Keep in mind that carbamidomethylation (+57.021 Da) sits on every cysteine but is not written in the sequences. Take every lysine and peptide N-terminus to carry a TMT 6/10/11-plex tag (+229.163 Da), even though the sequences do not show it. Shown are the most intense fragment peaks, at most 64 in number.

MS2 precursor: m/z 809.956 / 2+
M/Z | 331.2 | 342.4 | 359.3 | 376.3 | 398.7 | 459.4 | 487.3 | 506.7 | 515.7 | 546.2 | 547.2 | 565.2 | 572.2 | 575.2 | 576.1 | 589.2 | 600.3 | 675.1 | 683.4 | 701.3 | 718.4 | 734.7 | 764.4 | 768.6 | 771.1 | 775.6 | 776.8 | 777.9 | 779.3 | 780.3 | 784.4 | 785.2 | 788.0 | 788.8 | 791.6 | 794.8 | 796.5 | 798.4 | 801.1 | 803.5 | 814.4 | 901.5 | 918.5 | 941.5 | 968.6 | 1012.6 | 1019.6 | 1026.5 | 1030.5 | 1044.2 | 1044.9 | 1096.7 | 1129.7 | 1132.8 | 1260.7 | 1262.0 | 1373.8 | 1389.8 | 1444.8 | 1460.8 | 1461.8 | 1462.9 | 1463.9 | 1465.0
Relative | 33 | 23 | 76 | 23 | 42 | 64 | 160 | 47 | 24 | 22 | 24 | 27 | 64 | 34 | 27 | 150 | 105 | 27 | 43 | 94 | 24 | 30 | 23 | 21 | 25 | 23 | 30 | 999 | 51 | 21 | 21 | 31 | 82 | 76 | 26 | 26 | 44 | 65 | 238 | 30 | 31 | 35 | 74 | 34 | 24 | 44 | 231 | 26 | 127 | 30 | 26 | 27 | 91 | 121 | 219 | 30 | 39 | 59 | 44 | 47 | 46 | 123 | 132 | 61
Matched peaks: 589.2 (y5), 718.4 (y6 +E), 918.5 (y8 +IS), 1019.6 (y9 +T), 1132.8 (y10 +I), 487.3 (b2 +EQ), 600.3 (b3 +I), 814.4 (b5 +TI), 1030.5 (b7 +SE), 1129.7 (b8 +V), 1373.8 (b10 +MI), 1444.8 (b11 +A), 683.4 (b4-H2O), 796.5 (b5-H2O), 1012.6 (b7-H2O), 331.2 (a1), 459.4 (a2), 701.3 (b4 or y6-NH3), 1260.7 (y11 or b9), 801.1 (precursor-H2O++)
Leading candidate: EQITISEVMIAR (99%)
PTMs: only the fixed ones | Chemical formula: C67[13C]4H124N17[15N]O22S | Monoisotopic mass: 1617.8963 Da | Matched intensity: 42% | Backbone bonds with an ion: 9 of 11 | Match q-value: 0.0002 | Protein's organism: Paratrimastix pyriformis | Precursor neutral mass: 1617.897 Da

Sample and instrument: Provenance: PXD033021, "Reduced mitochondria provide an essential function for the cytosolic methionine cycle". Source species: Paratrimastix pyriformis. The sample: material: cells; tmt channels: differential centrifugation subcellular fractions (LOPIT). Protease used: trypsin. The fragmentation method was CID, and the measurements were made on Orbitrap Fusion. Low-resolution MS/MS; allow 0.5 m/z on fragment masses.